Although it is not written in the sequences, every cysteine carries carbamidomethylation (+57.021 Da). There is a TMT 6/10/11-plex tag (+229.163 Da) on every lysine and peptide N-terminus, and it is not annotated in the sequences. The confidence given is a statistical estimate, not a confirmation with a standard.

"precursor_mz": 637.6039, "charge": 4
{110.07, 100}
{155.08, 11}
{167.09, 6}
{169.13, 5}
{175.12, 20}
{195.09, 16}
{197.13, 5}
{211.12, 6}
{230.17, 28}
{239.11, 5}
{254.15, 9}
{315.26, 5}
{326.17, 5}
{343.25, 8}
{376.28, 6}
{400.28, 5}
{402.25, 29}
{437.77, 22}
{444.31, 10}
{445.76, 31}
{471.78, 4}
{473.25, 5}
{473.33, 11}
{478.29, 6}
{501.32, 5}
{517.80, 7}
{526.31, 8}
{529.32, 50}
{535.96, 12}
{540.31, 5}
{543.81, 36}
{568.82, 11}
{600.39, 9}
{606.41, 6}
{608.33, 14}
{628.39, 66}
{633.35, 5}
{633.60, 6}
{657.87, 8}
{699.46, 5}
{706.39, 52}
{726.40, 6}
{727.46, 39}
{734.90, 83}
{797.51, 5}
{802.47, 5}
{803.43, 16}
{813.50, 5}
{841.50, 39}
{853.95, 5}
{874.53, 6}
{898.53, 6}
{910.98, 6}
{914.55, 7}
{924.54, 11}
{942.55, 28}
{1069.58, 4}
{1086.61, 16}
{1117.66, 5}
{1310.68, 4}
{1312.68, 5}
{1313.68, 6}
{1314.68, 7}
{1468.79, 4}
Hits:
  LGEVVNTHGPVEPDKDNIR, 99%
Modified residues: only the fixed ones | Calculated monoisotopic mass: 2546.3858 Da | Precursor mass error: +0.3 ppm | Matched intensity: 85% | Backbone bonds with an ion: 15 of 18 | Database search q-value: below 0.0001 | Species: Rattus norvegicus | Neutral mass: 2546.386 Da | Residues the ladder does not order: P13-D14, K15-D16, N17-I18
Fragment assignments: 110.07: H immonium, 155.08: int(GP), 167.09: int(HG-28), 169.13: int(PV-28), 175.12: y(1), 195.09: int(HG), 197.13: int(PV), 211.12: int(TH-28), 230.17: intact tag, 239.11: int(TH), 254.15: int(GPV), 315.26: a(1), 326.17: int(PVE), 343.25: b(1), 400.28: b(2), 402.25: y(3), 437.77: y(5)^2+, 501.32: a(3), 529.32: b(3), 535.96: y(12)^3+, 540.31: b(8)^2+, 543.81: y(7)^2+, 568.82: b(9)^2+, 600.39: a(4), 608.33: y(8)^2+, 628.39: b(4), 633.35: prec-17^4+, 633.60: prec-17^4+ M+1, 657.87: y(9)^2+, 699.46: a(5), 706.39: y(10)^2+, 727.46: b(5), 734.90: y(11)^2+, 803.43: y(12)^2+, 813.50: a(6), 841.50: b(6), 853.95: y(13)^2+, 874.53: y(5), 910.98: y(14)^2+, 914.55: a(7), 924.54: b(7)-18, 942.55: b(7), 1069.58: y(7)-17, 1086.61: y(7), 1468.79: y(11)

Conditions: Sample from Rattus norvegicus. The sample: strain: INS-1E; material: cell lysate; medium: Krebs-Ringer bicarbonate HEPES buffer; multiplexed conditions: high glucose 16.7 mM and low glucose 2.5 mM at 5, 30 and 60 min. The digesting enzyme was trypsin. Data acquired on LTQ Orbitrap Elite.